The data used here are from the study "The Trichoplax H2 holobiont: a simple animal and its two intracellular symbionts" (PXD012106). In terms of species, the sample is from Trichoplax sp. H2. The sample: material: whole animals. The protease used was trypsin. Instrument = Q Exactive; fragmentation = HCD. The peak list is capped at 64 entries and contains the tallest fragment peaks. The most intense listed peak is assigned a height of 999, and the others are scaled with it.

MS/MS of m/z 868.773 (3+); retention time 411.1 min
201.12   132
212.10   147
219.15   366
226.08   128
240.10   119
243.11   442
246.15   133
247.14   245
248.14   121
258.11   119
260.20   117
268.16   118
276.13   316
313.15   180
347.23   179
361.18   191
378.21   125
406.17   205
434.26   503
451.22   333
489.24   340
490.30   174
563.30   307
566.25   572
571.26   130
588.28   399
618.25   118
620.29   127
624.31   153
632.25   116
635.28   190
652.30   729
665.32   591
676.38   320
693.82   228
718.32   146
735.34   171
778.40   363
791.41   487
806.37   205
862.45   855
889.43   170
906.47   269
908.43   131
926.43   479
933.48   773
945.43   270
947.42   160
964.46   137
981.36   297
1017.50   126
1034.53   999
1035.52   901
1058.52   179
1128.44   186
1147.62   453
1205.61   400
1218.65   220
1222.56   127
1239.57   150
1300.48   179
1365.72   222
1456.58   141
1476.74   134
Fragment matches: 260.20 (y2); 347.23 (y3); 434.26 (y4); 563.30 (y5); 676.38 (y6); 791.41 (y7); 862.45 (y8); 933.48 (y9); 1034.53 (y10); 1147.62 (y11); 1218.65 (y12); 1365.72 (y13); 1058.52 (y19++); 247.14 (b2); 361.18 (b3); 489.24 (b4); 652.30 (b5); 1239.57 (b10); 1017.50 (y10-NH3); 1476.74 (y14-NH3); 635.28 (b5-NH3); 947.42 (b8-NH3); 1222.56 (b10-NH3); 219.15 (a2); 624.31 (a5); 201.12 (internal-SL); 212.10 (internal-PN); 243.11 (internal-NQ); 248.14 (internal-FQ-CO); 258.11 (internal-AAD); 276.13 (internal-FQ); 313.15 (internal-PNT); 406.17 (internal-NQY); 588.28 (internal-PNTFQ); 735.34 (internal-PNTFQF)
Candidate: FVNQYPNTFQFALTAADIESSLK (confidence 99%)
Modified residues: none | Chemical formula: C120H178N28O37 | Theoretical neutral mass: 2603.2908 Da | Bond coverage: 16 of 22 | Residues the ladder does not order: F1-V2, P6-Q10, L22-K23